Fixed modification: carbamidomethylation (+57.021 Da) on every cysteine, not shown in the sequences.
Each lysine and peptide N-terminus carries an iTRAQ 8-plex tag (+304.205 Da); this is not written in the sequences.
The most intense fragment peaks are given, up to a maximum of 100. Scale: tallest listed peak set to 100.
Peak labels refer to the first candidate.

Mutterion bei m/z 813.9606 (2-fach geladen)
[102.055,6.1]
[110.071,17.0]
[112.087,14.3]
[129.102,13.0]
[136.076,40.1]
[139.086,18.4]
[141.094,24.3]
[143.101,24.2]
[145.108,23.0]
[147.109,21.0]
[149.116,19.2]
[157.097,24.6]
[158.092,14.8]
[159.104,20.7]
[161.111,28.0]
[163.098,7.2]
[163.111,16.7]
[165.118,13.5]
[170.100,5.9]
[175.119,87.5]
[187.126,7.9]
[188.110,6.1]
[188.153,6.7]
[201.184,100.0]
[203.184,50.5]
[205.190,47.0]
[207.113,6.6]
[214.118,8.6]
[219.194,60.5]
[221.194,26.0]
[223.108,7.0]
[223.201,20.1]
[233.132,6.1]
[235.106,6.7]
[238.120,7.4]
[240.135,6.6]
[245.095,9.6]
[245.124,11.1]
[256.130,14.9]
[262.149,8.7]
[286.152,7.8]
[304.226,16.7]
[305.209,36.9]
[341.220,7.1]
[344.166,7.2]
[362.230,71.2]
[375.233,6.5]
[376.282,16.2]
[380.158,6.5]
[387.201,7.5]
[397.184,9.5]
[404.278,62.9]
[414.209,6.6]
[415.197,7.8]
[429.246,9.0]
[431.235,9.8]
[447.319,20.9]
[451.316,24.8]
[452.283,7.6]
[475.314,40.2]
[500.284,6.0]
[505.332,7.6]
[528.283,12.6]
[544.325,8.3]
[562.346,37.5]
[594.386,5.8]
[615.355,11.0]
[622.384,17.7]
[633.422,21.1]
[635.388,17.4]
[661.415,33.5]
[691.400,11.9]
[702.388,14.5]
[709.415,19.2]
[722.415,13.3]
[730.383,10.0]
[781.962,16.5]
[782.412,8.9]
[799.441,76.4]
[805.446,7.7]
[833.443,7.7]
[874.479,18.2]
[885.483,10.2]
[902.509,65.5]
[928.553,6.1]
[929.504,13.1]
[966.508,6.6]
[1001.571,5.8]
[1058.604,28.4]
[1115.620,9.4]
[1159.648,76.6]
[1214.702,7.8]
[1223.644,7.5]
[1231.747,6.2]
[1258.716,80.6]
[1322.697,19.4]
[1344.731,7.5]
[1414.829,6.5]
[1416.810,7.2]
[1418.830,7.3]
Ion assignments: 112.087 -> imm(R-NH3) | 158.092 -> y1-NH3 | 175.119 -> y1 | 245.124 -> y2-NH3 | 262.149 -> y2 | 305.209 -> intact tag | 375.233 -> y3 | 376.282 -> a1 | 404.278 -> b1 | 505.332 -> b2 | 562.346 -> b3 | 633.422 -> a4 | 635.388 -> y5 | 661.415 -> b4 | 722.415 -> y6 | 781.962 -> precursor-CH4SO(2+) | 805.446 -> precursor-NH3(2+) | 902.509 -> y8-CH4SO | 966.508 -> y8 | 1001.571 -> y9-CH4SO | 1159.648 -> y11-CH4SO | 1223.644 -> y11
Possible peptides: {"VTGVPM(+15.99)SFLISR": "very high"}
Mods: oxidation on M6 | Elemental formula: C66[13C]7H123N18[15N]O20S | Theoretical neutral mass: 1625.9118 Da | Mass error: -3.1 ppm | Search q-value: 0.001 | Order taken from the database: P5-M6, F8-L9

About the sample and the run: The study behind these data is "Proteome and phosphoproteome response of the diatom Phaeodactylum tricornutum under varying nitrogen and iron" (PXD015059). The origin of the sample is Phaeodactylum tricornutum. The protease here was trypsin. MS/MS acquired on LTQ Orbitrap Velos.